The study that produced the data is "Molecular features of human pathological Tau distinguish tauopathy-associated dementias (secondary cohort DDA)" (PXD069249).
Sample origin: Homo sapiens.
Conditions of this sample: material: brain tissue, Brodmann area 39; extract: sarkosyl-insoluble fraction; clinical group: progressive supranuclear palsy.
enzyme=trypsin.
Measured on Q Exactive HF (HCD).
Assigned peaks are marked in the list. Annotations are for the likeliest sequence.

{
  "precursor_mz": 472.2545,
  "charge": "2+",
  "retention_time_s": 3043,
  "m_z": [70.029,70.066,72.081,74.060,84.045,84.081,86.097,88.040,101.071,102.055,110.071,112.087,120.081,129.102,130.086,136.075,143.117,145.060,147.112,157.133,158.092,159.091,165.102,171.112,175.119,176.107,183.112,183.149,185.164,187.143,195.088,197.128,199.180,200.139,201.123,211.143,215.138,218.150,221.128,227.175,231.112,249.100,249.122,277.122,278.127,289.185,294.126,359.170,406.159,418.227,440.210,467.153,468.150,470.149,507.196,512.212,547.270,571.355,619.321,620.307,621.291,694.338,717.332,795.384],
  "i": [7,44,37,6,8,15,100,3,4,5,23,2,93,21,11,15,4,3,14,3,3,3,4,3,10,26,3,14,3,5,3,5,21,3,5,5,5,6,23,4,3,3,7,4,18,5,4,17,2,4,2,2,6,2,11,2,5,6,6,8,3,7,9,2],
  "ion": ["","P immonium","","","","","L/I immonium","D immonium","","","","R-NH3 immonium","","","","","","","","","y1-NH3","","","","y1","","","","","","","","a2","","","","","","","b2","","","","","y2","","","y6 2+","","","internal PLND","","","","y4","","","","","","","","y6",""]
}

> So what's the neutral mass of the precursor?
(m/z − 1.00728) × 2 = 942.494 Da.

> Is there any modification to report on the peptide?
No, none to report.

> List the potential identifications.
LLPLNDCR, 90%
Another precursor seems to contribute: FTFEEAAK [z=2] - 147.112 is y1, 218.150 is y2, 249.122 is b2, 289.185 is y3, 418.227 is y4, 547.270 is y5, 694.338 is y6, 795.384 is y7